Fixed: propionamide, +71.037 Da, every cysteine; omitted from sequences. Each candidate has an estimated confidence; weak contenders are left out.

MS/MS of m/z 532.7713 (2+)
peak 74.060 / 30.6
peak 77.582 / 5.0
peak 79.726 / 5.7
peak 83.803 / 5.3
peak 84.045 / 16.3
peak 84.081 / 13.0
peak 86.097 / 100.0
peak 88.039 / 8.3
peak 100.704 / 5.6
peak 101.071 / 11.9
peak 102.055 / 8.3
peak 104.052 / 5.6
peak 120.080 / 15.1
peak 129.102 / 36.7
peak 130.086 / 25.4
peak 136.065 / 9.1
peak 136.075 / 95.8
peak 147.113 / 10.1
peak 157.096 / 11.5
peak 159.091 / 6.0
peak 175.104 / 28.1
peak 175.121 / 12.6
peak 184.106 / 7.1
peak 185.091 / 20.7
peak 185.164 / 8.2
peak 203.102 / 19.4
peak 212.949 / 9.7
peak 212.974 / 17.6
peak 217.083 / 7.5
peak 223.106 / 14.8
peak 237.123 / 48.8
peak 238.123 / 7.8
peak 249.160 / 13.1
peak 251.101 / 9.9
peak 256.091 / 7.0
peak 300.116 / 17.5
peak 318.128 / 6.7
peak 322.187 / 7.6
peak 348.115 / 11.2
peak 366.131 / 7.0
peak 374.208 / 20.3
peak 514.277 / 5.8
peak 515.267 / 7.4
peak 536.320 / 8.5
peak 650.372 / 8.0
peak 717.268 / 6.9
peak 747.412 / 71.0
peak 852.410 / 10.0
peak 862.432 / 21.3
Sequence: TTDPNTLFR (confidence 99%)
Modifications: none
Molecular formula: C46H73N13O16
Precursor mass error: -1.7 ppm
Bond coverage: 6 of 8
Source protein: RAS protein activator like 1 (RASAL1, A0A3Q1N802)
Precursor neutral mass: 1063.528 Da
Stretches of unproven order: T6-L7
Fragment assignments:
peak 74.060 / 30.6 = a1
peak 77.582 / 5.0 = ?
peak 79.726 / 5.7 = ?
peak 83.803 / 5.3 = ?
peak 84.045 / 16.3 = ?
peak 84.081 / 13.0 = ?
peak 86.097 / 100.0 = imm. L/I
peak 88.039 / 8.3 = imm. D
peak 100.704 / 5.6 = ?
peak 101.071 / 11.9 = ?
peak 102.055 / 8.3 = ?
peak 104.052 / 5.6 = ?
peak 120.080 / 15.1 = imm. F
peak 129.102 / 36.7 = ?
peak 130.086 / 25.4 = ?
peak 136.065 / 9.1 = ?
peak 136.075 / 95.8 = ?
peak 147.113 / 10.1 = ?
peak 157.096 / 11.5 = ?
peak 159.091 / 6.0 = ?
peak 175.104 / 28.1 = ?
peak 175.121 / 12.6 = y1
peak 184.106 / 7.1 = ?
peak 185.091 / 20.7 = b2-H2O
peak 185.164 / 8.2 = ?
peak 203.102 / 19.4 = b2
peak 212.949 / 9.7 = ?
peak 212.974 / 17.6 = ?
peak 217.083 / 7.5 = int. TD
peak 223.106 / 14.8 = ?
peak 237.123 / 48.8 = ?
peak 238.123 / 7.8 = ?
peak 249.160 / 13.1 = ?
peak 251.101 / 9.9 = ?
peak 256.091 / 7.0 = ?
peak 300.116 / 17.5 = b3-H2O
peak 318.128 / 6.7 = b3
peak 322.187 / 7.6 = y2
peak 348.115 / 11.2 = ?
peak 366.131 / 7.0 = ?
peak 374.208 / 20.3 = y6^2
peak 514.277 / 5.8 = ?
peak 515.267 / 7.4 = ?
peak 536.320 / 8.5 = y4
peak 650.372 / 8.0 = y5
peak 717.268 / 6.9 = ?
peak 747.412 / 71.0 = y6
peak 852.410 / 10.0 = ?
peak 862.432 / 21.3 = y7

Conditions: The sample under study is from Bos taurus. Conditions of this sample: strain: German Holstein; material: kidney cortex and medulla; medium: total mixed ration, 15% crude protein. Proteins were digested with trypsin. Instrument | Q Exactive HF.